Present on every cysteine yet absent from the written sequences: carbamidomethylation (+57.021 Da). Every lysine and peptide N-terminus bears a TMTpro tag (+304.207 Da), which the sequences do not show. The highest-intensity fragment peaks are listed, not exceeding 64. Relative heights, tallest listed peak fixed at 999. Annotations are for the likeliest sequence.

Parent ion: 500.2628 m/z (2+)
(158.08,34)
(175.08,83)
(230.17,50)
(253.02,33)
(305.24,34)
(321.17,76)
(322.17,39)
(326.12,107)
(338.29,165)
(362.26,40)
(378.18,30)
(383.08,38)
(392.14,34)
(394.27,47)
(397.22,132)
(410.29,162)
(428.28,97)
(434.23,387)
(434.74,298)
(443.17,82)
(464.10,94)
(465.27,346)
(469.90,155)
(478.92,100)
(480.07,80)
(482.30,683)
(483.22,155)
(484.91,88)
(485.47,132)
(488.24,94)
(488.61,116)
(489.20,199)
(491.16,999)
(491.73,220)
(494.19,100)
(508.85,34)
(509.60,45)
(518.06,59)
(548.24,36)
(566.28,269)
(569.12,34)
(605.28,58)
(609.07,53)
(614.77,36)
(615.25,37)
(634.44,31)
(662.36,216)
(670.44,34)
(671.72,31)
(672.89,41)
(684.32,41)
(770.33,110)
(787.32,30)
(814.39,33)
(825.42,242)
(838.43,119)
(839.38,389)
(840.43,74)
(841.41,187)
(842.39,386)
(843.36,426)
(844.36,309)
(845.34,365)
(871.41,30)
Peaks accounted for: y_1-NH3 at 158.08, y_1 at 175.08, y_2-NH3 at 321.17, y_2 at 338.29, y_3-NH3 at 378.18, b_1 at 434.23, y_6 at 566.28, b_4 at 605.28, a_5 at 634.44, b_5 at 662.36, b_6 at 825.42
Plausible peptides:
1. EGGGGYR (very strong)
Chemical formula: C36[13C]7H67N11[15N]2O14
Monoisotopic mass: 998.5106 Da
Matched intensity: 17%
Cleavages seen: 4 of 6
Organism: Streptomyces formicae
Precursor neutral mass: 998.511 Da

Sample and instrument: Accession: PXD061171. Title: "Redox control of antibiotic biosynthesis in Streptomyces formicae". The specimen is from Streptomyces formicae. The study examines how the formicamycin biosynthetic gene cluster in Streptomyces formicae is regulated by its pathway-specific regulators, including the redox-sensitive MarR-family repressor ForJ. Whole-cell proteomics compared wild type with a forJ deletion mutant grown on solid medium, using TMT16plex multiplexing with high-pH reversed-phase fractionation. Sample conditions: material: whole-cell biomass; medium: SFM agar; time: 5 days growth. The digesting enzyme was trypsin. Peptides were fragmented with CID and the spectra were recorded on Orbitrap Eclipse. MS2 resolution: low (0.5 m/z tolerance).